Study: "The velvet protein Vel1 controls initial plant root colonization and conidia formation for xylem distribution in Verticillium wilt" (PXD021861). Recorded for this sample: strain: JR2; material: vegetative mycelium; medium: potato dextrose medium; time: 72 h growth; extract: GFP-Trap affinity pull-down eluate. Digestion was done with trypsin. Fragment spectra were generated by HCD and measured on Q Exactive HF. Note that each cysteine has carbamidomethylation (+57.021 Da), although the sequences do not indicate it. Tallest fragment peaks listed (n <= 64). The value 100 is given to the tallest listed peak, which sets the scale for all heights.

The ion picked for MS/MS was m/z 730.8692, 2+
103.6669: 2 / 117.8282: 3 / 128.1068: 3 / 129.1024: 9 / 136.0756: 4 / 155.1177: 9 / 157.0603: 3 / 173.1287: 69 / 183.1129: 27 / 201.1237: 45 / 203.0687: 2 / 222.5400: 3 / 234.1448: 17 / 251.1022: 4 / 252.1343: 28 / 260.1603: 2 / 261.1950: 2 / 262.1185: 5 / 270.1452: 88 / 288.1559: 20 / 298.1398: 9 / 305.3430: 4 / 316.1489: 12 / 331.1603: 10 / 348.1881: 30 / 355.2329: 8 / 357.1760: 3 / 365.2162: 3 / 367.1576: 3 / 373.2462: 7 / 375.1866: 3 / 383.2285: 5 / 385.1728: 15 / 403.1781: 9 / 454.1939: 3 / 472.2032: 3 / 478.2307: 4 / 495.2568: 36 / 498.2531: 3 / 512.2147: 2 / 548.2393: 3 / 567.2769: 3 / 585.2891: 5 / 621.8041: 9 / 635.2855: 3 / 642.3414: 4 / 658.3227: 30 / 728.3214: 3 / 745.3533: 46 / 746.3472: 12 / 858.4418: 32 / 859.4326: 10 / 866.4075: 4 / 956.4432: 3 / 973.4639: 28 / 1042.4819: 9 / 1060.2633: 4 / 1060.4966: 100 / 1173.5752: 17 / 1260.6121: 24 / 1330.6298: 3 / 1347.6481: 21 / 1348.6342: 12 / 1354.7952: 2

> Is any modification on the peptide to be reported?
No, nothing to report.

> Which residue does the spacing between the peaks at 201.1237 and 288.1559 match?
The spacing of 87.0322 matches serine (S), whose residue mass is 87.0320.

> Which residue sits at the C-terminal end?
K, lysine.

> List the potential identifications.
- ISSISDLSYFNSK [high]

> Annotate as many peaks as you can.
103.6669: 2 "n/a" / 117.8282: 3 "n/a" / 128.1068: 3 "n/a" / 129.1024: 9 "y1-H2O" / 136.0756: 4 "imm Y" / 155.1177: 9 "n/a" / 157.0603: 3 "n/a" / 173.1287: 69 "a2" / 183.1129: 27 "b2-H2O" / 201.1237: 45 "b2" / 203.0687: 2 "internal SD" / 222.5400: 3 "n/a" / 234.1448: 17 "y2" / 251.1022: 4 "internal SY" / 252.1343: 28 "n/a" / 260.1603: 2 "a3" / 261.1950: 2 "n/a" / 262.1185: 5 "internal FN" / 270.1452: 88 "b3-H2O" / 288.1559: 20 "b3" / 298.1398: 9 "internal ISD-H2O" / 305.3430: 4 "n/a" / 316.1489: 12 "internal ISD" / 331.1603: 10 "y3-NH3" / 348.1881: 30 "y3" / 355.2329: 8 "n/a" / 357.1760: 3 "n/a" / 365.2162: 3 "n/a" / 367.1576: 3 "n/a" / 373.2462: 7 "n/a" / 375.1866: 3 "internal SSIS" / 383.2285: 5 "b4-H2O" / 385.1728: 15 "n/a" / 403.1781: 9 "n/a" / 454.1939: 3 "n/a" / 472.2032: 3 "n/a" / 478.2307: 4 "y4-NH3" / 495.2568: 36 "y4" / 498.2531: 3 "n/a" / 512.2147: 2 "internal SYFN" / 548.2393: 3 "n/a" / 567.2769: 3 "n/a" / 585.2891: 5 "b6-H2O" / 621.8041: 9 "y11-H2O(2+)" / 635.2855: 3 "n/a" / 642.3414: 4 "n/a" / 658.3227: 30 "y5" / 728.3214: 3 "y6-NH3" / 745.3533: 46 "y6" / 746.3472: 12 "n/a" / 858.4418: 32 "y7" / 859.4326: 10 "n/a" / 866.4075: 4 "n/a" / 956.4432: 3 "y8-NH3" / 973.4639: 28 "y8" / 1042.4819: 9 "y9-H2O" / 1060.2633: 4 "n/a" / 1060.4966: 100 "y9" / 1173.5752: 17 "y10" / 1260.6121: 24 "y11" / 1330.6298: 3 "y12-NH3" / 1347.6481: 21 "y12" / 1348.6342: 12 "n/a" / 1354.7952: 2 "n/a"

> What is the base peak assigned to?
The ion y9 gives the peak at m/z 1060.4966; it corresponds to the last 9 residues (SDLSYFNSK), charge 1+.

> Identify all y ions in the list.
y2, y3, y4, y5, y6, y7, y8, y9, y10, y11 and y12.

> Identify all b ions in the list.
b2 and b3.

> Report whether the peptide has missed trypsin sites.
No site was missed.